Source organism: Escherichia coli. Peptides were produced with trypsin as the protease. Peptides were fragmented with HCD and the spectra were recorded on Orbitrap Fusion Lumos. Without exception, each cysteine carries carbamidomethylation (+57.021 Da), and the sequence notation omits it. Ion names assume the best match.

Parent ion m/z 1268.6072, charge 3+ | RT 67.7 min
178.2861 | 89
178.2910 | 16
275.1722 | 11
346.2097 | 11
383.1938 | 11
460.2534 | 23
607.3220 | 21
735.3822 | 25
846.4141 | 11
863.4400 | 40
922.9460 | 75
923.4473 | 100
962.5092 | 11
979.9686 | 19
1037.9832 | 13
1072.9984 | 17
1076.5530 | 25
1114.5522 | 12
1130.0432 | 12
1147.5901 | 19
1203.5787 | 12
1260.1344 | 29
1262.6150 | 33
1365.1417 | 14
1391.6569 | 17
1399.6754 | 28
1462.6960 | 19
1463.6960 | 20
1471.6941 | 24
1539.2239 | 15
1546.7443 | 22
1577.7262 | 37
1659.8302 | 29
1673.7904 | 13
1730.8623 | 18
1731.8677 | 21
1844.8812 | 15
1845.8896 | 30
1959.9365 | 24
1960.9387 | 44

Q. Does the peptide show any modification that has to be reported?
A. No, none to report.

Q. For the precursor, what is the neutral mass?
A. 3802.800 Da; that is (m/z − 1.00728) times 3.

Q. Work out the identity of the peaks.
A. 275.1722 is y2 +QK; 346.2097 is y3 +A; 460.2534 is y4 +N; 607.3220 is y5 +F; 735.3822 is y6 +Q; 863.4400 is y7 +Q; 962.5092 is y8 +V; 1076.5530 is y9 +N; 1147.5901 is y10 +A; 1262.6150 is y11 +D; 1391.6569 is y12 +E; 1462.6960 is y13 +A; 1577.7262 is y14 +D; 1844.8812 is y17 +PGI; 922.9460 is y17++; 979.9686 is y18++ +N; 1072.9984 is y20++ +AD; 1399.6754 is b13; 1546.7443 is b14 +F; 1659.8302 is b15 +L; 1730.8623 is b16 +A; 1845.8896 is b17 +D; 923.4473 is b17++; 1959.9365 is b18 +N; 846.4141 is y7-NH3; 1673.7904 is y15-NH3; 383.1938 is internal PGID; 1463.6960 is y13 13C; 1731.8677 is b16 13C; 1960.9387 is b18 13C

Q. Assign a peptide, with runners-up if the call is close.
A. ATLEEAIDAAREEFLADNPGIDAEDANVQQFNAQK (almost certain)

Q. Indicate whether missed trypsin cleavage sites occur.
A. Yes, 1; the enzyme did not cut after R11.

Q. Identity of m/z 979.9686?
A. m/z 979.9686 = y18++; the last 18 residues (NPGIDAEDANVQQFNAQK), charge 2+.

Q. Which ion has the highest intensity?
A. The identity of the m/z 923.4473 peak is b17++: the first 17 residues (ATLEEAIDAAREEFLAD), charge 2+.